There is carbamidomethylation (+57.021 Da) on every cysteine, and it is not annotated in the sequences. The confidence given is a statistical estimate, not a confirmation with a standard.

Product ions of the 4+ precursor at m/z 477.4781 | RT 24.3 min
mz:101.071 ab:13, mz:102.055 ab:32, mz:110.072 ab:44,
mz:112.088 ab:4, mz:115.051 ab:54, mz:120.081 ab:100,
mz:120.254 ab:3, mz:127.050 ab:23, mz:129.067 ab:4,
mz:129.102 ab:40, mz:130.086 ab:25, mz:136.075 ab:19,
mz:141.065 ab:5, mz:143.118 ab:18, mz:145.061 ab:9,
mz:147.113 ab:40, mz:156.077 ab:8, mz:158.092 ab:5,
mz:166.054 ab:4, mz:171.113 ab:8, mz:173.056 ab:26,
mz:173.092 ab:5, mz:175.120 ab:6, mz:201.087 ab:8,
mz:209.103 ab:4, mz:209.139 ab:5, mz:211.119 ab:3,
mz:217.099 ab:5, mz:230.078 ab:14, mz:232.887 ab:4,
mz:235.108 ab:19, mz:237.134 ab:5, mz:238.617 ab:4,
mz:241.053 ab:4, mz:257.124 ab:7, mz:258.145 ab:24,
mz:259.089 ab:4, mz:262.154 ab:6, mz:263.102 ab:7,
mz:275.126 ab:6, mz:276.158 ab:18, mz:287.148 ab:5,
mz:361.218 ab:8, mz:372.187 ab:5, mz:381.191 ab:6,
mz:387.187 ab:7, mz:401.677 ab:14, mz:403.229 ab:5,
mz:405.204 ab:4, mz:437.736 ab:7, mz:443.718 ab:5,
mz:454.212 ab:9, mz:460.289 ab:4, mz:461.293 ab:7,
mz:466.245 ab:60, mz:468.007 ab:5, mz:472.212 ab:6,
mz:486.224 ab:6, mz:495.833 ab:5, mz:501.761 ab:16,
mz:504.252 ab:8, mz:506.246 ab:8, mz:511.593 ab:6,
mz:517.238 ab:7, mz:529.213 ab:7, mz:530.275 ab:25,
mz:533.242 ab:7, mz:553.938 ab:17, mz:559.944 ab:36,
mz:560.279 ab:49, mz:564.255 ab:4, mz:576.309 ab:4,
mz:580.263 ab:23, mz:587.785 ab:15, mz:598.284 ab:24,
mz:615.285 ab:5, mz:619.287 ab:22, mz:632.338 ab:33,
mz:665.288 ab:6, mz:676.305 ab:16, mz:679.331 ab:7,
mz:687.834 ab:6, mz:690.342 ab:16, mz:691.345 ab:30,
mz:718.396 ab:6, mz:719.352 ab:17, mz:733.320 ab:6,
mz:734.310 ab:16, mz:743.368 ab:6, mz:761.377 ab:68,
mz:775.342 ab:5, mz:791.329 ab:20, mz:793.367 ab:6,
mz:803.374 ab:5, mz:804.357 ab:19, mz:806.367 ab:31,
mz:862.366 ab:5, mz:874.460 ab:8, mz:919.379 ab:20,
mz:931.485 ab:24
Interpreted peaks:
147.113  y1 +K
276.158  y2 +E
405.204  y3 +E
632.338  y5 +AR
761.377  y6 +E
381.191  y6 2+
874.460  y7 +L
437.736  y7 2+
931.485  y8 +G
466.245  y8 2+
501.761  y9 2+ +A
530.275  y10 2+ +G
587.785  y11 2+ +D
687.834  y13 2+ +AE
559.944  y15 3+ +FR
598.284  y16 3+ +D
115.051  b2 +GG
230.078  b3 +D
533.242  b5 +FR
733.320  b7 +AE
129.102  y1-H2O
130.086  y1-NH3
258.145  y2-H2O
387.187  y3-H2O
743.368  y6-H2O
372.187  y6-H2O 2+
665.288  b14-NH3 2+
101.071  internal GA-CO
129.067  internal GA
143.118  internal GL-CO
145.061  internal GD-CO
171.113  internal GL
173.056  internal GD
173.092  internal AE-CO
201.087  internal AE
235.108  internal DF-CO
263.102  internal DF
472.212  internal RAED
504.252  internal FRAE
102.055  Imm-E
112.088  Imm-R-NH3
120.081  Imm-F
560.279  y15 3+ M+1
Assignment: GGDFRAEDGAGLEAREEK
Estimated probability: 99%
PTMs: none
Error: +0.8 ppm
Explained intensity: 61%
Protein's organism: Homo sapiens
Neutral mass: 1905.883 Da

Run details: This sample is of Homo sapiens origin. Sample conditions: method: Q Exactive, LC-MS/MS. The digest was prepared with trypsin. Fragmentation technique: HCD.